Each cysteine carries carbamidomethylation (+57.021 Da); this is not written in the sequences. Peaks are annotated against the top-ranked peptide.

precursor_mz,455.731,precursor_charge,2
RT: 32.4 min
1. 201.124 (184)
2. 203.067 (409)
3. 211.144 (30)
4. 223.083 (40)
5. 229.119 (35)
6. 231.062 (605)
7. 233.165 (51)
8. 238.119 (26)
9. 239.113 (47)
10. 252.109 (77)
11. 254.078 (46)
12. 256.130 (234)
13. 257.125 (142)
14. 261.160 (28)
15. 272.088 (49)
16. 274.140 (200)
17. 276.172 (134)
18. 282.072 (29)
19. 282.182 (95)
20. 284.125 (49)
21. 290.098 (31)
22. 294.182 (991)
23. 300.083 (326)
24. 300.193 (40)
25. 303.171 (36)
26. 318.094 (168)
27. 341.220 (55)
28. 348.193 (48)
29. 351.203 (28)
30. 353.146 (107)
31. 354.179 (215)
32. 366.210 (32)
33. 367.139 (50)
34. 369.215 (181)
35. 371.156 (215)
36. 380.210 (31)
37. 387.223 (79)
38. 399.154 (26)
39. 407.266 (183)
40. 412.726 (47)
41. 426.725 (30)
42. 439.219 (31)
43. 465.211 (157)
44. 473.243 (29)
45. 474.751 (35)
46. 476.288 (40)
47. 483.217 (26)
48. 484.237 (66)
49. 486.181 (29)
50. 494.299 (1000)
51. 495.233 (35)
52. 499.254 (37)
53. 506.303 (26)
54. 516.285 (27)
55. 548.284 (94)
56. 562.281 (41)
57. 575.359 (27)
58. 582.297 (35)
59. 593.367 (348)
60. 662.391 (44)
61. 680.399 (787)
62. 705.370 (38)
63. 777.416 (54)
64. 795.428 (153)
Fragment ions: 294.18 [y2], 407.27 [y3], 494.30 [y4], 593.37 [y5], 680.40 [y6], 795.43 [y7], 231.06 [b2], 318.09 [b3], 276.17 [y2-H2O], 476.29 [y4-H2O], 575.36 [y5-H2O], 662.39 [y6-H2O], 777.42 [y7-H2O], 300.08 [b3-H2O], 399.15 [b4-H2O], 486.18 [b5-H2O], 203.07 [a2], 290.10 [a3], 201.12 [SL internal], 233.17 [LF-CO internal], 256.13 [SVS-H2O internal], 261.16 [LF internal], 274.14 [SVS internal], 282.18 [VSL-H2O internal], 300.19 [VSL internal], 348.19 [SLF internal], 387.22 [SVSL internal]
Rank 1: DDSVSLFK (prob. 99%)
PTMs: none | Calculated mass: 909.4444 Da | Bond coverage: 6 of 7 | From protein: Arylphorin (LOC113516268, Q24995) | Location: 581-588 | Observed mass: 909.447 Da | Order not fixed by the main ion series: F7-K8

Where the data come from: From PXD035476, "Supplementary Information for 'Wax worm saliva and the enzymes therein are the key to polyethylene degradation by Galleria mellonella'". The sample material stems from Galleria mellonella. Saliva diluted in Tris-Cl/NaCl/DTT/glycerol buffer; tryptic peptides separated on Easy-nLC 1000 with PepMap C18 (15 cm), 60 min gradient; Q Exactive HF, data-dependent top-15 HCD, positive mode; Sequest/Proteome Discoverer search. Recorded for this sample: material: saliva; time: larva; medium: beeswax. The protease used was trypsin. The mass spectrometer was Q Exactive HF.